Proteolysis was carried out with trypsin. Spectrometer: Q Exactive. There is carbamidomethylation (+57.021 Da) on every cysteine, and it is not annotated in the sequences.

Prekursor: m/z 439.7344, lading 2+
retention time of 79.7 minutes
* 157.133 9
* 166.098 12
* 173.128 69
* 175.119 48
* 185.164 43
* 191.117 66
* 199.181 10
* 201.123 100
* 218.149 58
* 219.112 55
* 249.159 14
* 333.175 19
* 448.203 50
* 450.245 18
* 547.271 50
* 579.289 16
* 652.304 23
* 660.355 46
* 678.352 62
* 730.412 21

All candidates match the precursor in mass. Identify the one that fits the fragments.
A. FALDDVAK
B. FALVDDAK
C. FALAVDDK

The answer is FALVDDAK, option B.

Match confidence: almost certain
Annotation:
- y2-NH3, 201.12
- a2, 191.12
- y2, 218.15
- b2, 219.11
- y5, 547.27
- y4, 448.20
- y6, 660.36
- y3, 333.18